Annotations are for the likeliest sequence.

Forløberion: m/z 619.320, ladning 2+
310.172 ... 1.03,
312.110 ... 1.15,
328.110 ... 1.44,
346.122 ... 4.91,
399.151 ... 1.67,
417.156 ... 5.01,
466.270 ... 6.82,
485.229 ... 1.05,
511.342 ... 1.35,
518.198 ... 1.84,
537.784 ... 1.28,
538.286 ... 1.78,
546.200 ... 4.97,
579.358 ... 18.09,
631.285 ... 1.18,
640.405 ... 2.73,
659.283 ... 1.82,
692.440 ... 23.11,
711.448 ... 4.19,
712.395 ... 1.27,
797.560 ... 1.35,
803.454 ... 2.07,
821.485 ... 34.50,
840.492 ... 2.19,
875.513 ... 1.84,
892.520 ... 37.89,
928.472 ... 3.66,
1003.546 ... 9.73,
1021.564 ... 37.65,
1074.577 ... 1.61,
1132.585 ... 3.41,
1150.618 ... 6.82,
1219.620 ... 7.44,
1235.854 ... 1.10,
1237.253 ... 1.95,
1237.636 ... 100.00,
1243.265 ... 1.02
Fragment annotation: 310.172: y2, 466.270: y3, 579.358: y4, 692.440: y5, 821.485: y6, 892.520: y7, 1021.564: y8, 1150.618: y9, 346.122: b3, 417.156: b4, 546.200: b5, 659.283: b6, 928.472: b8, 803.454: y6-H2O, 1003.546: y8-H2O, 1132.585: y9-H2O, 328.110: b3-H2O, 399.151: b4-H2O, 518.198: a5, 631.285: a6, 1237.636: parent
Assignment: SEEAEIIRKY
Conf.: firm
Alternative assignments: none found
Modifications: none
Chemical formula: C54H88N14O19
Organism: Homo sapiens
Stretches of unproven order: K9-Y10

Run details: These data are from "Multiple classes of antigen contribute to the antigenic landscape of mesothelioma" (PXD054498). Organism: Homo sapiens. Recorded for this sample: material: pleural effusion cells; clinical group: epithelioid malignant pleural mesothelioma; extract: HLA class I peptides (W6/32 immunoprecipitation). Digestion: none; peptides measured without protease treatment. Tandem mass spectra were obtained on Bruker Daltonics timsTOF series.